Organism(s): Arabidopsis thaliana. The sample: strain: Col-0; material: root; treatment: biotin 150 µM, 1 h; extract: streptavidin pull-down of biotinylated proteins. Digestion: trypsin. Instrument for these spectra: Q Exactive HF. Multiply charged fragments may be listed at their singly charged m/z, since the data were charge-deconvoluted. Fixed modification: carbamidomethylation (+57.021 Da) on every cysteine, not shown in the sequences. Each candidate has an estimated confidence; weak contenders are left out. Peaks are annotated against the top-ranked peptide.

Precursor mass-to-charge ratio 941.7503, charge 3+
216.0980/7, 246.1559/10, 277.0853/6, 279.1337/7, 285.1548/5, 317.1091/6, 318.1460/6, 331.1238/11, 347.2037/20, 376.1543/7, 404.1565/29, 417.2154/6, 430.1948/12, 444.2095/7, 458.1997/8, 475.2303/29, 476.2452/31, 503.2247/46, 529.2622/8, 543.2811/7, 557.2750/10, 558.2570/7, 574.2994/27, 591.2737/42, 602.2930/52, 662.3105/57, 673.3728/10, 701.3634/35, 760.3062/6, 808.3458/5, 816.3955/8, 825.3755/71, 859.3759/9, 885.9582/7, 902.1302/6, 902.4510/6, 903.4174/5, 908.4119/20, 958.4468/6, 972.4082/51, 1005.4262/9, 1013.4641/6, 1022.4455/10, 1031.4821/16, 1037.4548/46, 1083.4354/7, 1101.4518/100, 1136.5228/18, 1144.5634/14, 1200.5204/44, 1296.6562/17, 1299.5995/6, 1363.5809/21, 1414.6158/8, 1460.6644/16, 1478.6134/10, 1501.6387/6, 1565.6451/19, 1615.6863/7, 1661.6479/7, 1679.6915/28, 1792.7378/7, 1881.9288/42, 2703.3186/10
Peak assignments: internal SQ (216.0980) | y2 (246.1559) | internal EM[Oxidation] (277.0853) | internal NSD (317.1091) | internal W[Dioxidation]V (318.1460) | internal DSQ (331.1238) | y3 (347.2037) | internal VEM[Oxidation] (376.1543) | b4 (404.1565) | internal W[Dioxidation]VV (417.2154) | internal VDSQ (430.1948) | internal DSQI (444.2095) | a5 (475.2303) | y4 (476.2452) | b5 (503.2247) | a6 (574.2994) | y5 (591.2737) | b6 (602.2930) | y6 (662.3105) | b7 (701.3634) | y7-NH3 (808.3458) | b8 (816.3955) | y7 (825.3755) | b9 (903.4174) | y8-CH4SO (908.4119) | y8 (972.4082) | b10-H2O (1013.4641) | b10 (1031.4821) | y9-CH4SO (1037.4548) | y9-H2O (1083.4354) | y9 (1101.4518) | y10-CH4SO (1136.5228) | b11 (1144.5634) | y10 (1200.5204) | y11 (1363.5809) | y12-CH4SO (1414.6158) | b14 (1460.6644) | y12 (1478.6134) | y13-CH4SO (1501.6387) | y13 (1565.6451) | y14-CH4SO (1615.6863) | y14 (1679.6915)
Peptide candidates:
- GGAW[Dioxidation]VVVDSQINSDYVEM[Oxidation]YADETAR | probable
Explained intensity: 82%
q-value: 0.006
Observed mass: 2822.229 Da
Residues whose order the peaks leave open: G1-W4, A24-R25